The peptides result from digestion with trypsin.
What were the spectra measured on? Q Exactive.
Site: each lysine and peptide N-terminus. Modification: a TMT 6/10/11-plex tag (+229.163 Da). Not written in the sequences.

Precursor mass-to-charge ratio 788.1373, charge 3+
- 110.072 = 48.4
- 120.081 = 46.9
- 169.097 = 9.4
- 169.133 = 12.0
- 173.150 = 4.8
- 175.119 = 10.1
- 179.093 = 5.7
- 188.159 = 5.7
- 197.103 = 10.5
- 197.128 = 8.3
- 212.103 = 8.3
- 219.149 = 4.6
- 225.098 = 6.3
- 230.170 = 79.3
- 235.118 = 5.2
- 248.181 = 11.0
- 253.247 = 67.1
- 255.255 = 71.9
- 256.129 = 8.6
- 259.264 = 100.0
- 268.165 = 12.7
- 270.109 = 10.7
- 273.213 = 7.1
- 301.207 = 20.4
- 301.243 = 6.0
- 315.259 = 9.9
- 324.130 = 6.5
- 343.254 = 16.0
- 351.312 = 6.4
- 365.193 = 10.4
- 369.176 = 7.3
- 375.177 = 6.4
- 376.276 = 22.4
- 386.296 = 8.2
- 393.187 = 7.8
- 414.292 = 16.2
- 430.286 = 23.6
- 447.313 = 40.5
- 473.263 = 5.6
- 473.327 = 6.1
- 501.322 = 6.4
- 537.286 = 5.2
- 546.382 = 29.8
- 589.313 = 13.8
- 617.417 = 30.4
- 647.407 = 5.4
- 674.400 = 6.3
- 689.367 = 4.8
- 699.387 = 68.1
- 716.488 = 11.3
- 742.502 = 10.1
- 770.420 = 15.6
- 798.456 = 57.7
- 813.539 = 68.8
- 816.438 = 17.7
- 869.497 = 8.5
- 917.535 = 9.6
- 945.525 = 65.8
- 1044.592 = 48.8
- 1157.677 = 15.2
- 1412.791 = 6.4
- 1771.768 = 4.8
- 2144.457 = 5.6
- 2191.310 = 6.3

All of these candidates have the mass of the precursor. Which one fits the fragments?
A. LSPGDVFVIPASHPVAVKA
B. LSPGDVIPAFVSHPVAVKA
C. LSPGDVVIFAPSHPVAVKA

LSPGDVFVIPASHPVAVKA, choice A. Matching the b and y ions to the spectrum gives 13 for A, 10 for B and 11 for C.

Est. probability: 0.99
Annotated peaks:
- imm. H, 110.072
- imm. F, 120.081
- PA internal, 169.097
- PV-CO internal, 169.133
- SH-CO internal, 197.103
- PV internal, 197.128
- SH internal, 225.098
- intact tag, 230.170
- HP internal, 235.118
- PAS internal, 256.129
- PVA internal, 268.165
- PGD internal, 270.109
- a1, 315.259
- b1, 343.254
- PGDV internal, 369.176
- PASH internal, 393.187
- b2, 430.286
- y2, 447.313
- y3, 546.382
- PASHPV internal, 589.313
- y4, 617.417
- b5, 699.387
- y5, 716.488
- b6, 798.456
- y6, 813.539
- a7, 917.535
- b7, 945.525
- b8, 1044.592
- b9, 1157.677
- b12, 1412.791